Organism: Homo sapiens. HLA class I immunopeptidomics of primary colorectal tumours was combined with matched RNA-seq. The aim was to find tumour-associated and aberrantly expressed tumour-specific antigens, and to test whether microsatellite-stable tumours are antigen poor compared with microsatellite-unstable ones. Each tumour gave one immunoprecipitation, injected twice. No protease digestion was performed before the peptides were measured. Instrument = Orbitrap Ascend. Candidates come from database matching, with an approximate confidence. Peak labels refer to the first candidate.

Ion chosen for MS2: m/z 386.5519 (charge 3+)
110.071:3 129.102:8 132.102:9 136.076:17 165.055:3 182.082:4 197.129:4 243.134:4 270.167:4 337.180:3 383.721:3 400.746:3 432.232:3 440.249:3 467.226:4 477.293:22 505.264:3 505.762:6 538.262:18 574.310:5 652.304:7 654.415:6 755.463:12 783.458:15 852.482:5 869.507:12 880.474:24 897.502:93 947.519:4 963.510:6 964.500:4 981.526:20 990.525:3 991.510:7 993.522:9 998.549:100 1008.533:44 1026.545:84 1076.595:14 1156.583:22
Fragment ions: 132.102 (y1 +L), 654.415 (b5), 783.458 (b6 +E), 897.502 (b7 +N), 1026.545 (b8 +E), 243.134 (y2-18), 383.721 (b6-17^2+), 880.474 (b7-17), 440.249 (b7-18^2+), 1008.533 (b8-18), 505.264 (b8-17^2+), 755.463 (a6), 869.507 (a7), 998.549 (a8)
Assignment: RKRVNENEL
How sure: secure, 98%
Modified residues: none
Theoretical neutral mass: 1156.6313 Da
Matched intensity: 66%
Bond coverage: 4 of 8
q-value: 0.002
Organism: Homo sapiens
Order not fixed by the main ion series: R1-N5